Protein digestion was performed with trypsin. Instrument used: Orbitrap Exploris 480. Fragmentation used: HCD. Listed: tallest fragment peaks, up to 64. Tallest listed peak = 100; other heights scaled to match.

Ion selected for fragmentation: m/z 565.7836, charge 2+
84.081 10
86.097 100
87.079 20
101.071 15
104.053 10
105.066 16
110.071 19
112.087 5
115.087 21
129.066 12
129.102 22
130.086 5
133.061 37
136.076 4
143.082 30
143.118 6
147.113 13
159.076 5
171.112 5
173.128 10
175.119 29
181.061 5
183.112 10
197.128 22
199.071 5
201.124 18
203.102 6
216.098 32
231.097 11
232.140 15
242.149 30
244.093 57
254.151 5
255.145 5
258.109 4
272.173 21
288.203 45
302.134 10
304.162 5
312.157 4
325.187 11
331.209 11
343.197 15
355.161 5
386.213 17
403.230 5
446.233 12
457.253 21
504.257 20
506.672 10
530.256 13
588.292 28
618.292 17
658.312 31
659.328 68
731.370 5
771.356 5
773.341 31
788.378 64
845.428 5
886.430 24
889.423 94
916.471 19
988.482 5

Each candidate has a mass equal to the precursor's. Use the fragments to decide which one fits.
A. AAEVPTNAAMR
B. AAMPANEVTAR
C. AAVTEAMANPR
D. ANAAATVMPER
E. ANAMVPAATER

Best fit: C
Matched b and y ions stand at 4 for A, 4 for B, 13 for C, 3 for D and 3 for E.

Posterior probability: 99%
Assigned peaks: {"104.05": "M immonium", "112.09": "R-NH3 immonium", "115.09": "a2", "143.08": "b2", "175.12": "y1", "242.15": "b3", "255.15": "y2-NH3", "272.17": "y2", "302.13": "int TEA", "325.19": "b4-H2O", "343.20": "b4", "386.21": "y3", "457.25": "y4", "530.26": "y10++", "588.29": "y5", "659.33": "y6", "771.36": "y7-NH3", "788.38": "y7", "889.42": "y8", "988.48": "y9"}